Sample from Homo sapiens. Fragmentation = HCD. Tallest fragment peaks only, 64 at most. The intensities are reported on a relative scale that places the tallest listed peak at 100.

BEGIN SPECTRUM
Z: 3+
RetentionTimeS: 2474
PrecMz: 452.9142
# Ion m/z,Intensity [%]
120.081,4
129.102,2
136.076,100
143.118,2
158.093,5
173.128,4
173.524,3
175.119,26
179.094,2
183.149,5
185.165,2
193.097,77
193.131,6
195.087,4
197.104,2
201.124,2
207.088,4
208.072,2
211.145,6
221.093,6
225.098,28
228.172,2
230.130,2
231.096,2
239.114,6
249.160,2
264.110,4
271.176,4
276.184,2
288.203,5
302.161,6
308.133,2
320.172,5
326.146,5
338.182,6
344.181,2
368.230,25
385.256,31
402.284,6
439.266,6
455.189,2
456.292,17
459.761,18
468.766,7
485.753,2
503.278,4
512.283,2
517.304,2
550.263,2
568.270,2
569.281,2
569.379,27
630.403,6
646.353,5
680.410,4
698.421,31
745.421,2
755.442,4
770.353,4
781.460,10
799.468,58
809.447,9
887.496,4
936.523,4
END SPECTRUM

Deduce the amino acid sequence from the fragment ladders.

In neutral form, the 3+ precursor at m/z 452.9142 has a mass of 1355.721 Da.

Beginning at water plus a proton (19.018), read the y ions from the C-terminus:
y1 175.119: +156.101 = R
y2 288.203: +113.084 = L/I
y3 385.256: +97.053 = P
y4 456.292: +71.036 = A
y5 569.379: +113.087 = L/I
y6 698.421: +129.042 = E
y7 799.468: +101.047 = T
y8 936.523: +137.055 = H
Final y -> MH+: 420.21 = a gap that this step does not resolve

Partial sequence: [420.21]HTELAPLR. L is written for L/I.

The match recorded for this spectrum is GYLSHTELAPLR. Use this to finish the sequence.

- GYLS: calculated 420.201, observed 420.21
Whole peptide: calculated 1355.720 Da, measured 1355.721.

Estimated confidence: 99%
Peak annotations: 175.119 = y1 +R, 288.203 = y2 +L, 385.256 = y3 +P, 193.131 = y3++, 456.292 = y4 +A, 569.379 = y5 +L, 698.421 = y6 +E, 799.468 = y7 +T, 936.523 = y8 +H, 468.766 = y8++, 512.283 = y9++ +S, 221.093 = b2 +GY, 158.093 = y1-NH3, 271.176 = y2-NH3, 368.230 = y3-NH3, 439.266 = y4-NH3, 680.410 = y6-H2O, 781.460 = y7-H2O, 459.761 = y8-H2O++, 503.278 = y9-H2O++, 770.353 = b7-H2O, 193.097 = a2, 173.128 = internal-LS-CO, 183.149 = internal-PL-CO, 197.104 = internal-SH-CO, 201.124 = internal-LS, 207.088 = internal-SH-H2O, 211.145 = internal-PL, 225.098 = internal-SH, 231.096 = internal-TE, 239.114 = internal-HT, 308.133 = internal-SHT-H2O, 320.172 = internal-LSH-H2O, 326.146 = internal-SHT, 338.182 = internal-LSH, 344.181 = internal-TEL, 455.189 = internal-SHTE, 136.076 = imm. Y